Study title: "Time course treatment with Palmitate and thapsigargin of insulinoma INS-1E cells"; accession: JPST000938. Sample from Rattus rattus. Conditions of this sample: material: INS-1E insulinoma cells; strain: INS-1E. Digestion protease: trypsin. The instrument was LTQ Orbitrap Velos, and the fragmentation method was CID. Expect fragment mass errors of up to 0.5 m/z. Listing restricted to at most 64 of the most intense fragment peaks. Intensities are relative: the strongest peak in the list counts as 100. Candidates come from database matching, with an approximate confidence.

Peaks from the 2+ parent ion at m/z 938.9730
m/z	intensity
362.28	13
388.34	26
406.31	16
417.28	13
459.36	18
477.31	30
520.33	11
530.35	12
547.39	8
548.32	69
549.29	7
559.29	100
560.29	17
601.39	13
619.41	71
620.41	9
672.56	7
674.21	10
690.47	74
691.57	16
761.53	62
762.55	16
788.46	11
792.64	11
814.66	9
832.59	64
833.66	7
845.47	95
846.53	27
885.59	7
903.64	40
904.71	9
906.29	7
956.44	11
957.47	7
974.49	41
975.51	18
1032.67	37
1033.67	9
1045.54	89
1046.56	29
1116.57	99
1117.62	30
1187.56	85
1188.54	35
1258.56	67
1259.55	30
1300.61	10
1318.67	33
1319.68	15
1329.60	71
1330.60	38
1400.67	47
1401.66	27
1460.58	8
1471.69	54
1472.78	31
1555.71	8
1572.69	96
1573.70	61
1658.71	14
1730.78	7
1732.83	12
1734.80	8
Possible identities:
- (+304.21)-TAAAAAAAEGNDAAGGAGR (0.99)
Modifications: an iTRAQ 8-plex tag on the N-terminus; Formula: C68[13C]7H125N26[15N]O29; Calculated mass: 1875.9342 Da; Precursor error: -1.5 ppm; Matched intensity: 86%; Bond coverage: 12 of 18; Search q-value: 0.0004
Ions assigned: 417.28 is y5, 559.29 is y7, 788.46 is y9, 845.47 is y10, 974.49 is y11, 1045.54 is y12, 1116.57 is y13, 1187.56 is y14, 1258.56 is y15, 1329.60 is y16, 1400.67 is y17, 1471.69 is y18, 406.31 is b1, 477.31 is b2, 548.32 is b3, 619.41 is b4, 690.47 is b5, 761.53 is b6, 832.59 is b7, 903.64 is b8, 1032.67 is b9, 1318.67 is b12, 1460.58 is b14, 956.44 is y11-H2O, 459.36 is b2-H2O, 530.35 is b3-H2O, 601.39 is b4-H2O, 672.56 is b5-H2O, 814.66 is b7-H2O, 885.59 is b8-H2O, 1300.61 is b12-H2O, 520.33 is a3, 549.29 is b3 iso1, 560.29 is y7 iso1, 620.41 is b4 iso1, 691.57 is b5 iso1, 762.55 is b6 iso1, 833.66 is b7 iso1, 846.53 is y10 iso1, 904.71 is b8 iso1, 975.51 is y11 iso1, 1033.67 is b9 iso1, 1046.56 is y12 iso1, 1117.62 is y13 iso1, 1188.54 is y14 iso1, 1259.55 is y15 iso1, 1319.68 is b12 iso1, 1330.60 is y16 iso1, 1401.66 is y17 iso1, 1472.78 is y18 iso1